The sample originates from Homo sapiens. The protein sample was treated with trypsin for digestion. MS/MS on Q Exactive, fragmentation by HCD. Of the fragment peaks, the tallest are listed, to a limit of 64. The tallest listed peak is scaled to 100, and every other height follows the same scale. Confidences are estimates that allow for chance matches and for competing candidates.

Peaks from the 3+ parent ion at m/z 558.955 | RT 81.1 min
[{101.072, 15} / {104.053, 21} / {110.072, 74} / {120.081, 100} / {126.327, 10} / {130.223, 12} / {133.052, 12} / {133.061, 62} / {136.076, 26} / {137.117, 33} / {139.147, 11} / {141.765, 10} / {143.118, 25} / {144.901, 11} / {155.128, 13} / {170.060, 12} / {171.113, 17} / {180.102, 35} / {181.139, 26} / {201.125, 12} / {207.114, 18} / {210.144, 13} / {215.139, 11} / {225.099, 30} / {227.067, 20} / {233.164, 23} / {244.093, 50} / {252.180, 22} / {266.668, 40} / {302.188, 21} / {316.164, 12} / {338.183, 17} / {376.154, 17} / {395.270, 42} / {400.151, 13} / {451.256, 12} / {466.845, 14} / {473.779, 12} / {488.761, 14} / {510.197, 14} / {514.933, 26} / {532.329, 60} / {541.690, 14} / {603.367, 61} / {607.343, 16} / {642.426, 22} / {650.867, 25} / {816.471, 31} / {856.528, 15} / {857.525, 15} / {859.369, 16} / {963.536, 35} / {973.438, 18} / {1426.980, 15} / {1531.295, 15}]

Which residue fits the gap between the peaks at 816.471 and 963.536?
Measured gap 147.065 versus residue mass 147.068: a match to phenylalanine (F).

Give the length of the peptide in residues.
Its length is 14 residues.

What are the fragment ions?
101.07 immonium Q, 104.05 immonium M, 110.07 immonium H, 120.08 immonium F, 143.12 internal VA-CO, 171.11 internal VA, 181.14 y1, 215.14 internal TL, 225.10 internal SH, 227.07 b2-NH3, 244.09 b2, 266.67 y4(2+), 302.19 y5(2+), 338.18 internal SHL, 395.27 y3, 532.33 y4, 603.37 y5, 607.34 y10(2+), 650.87 y11(2+), 816.47 y7, 859.37 b7, 963.54 y8, 973.44 b8

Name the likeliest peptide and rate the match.
DQMSHLFNVAHTLR(+6)
Conf.: very strong

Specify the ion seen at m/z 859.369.
The annotation at m/z 859.369 is b7, which stands for the first 7 residues (DQMSHLF), charge 1+.

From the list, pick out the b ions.
b2, b7 and b8.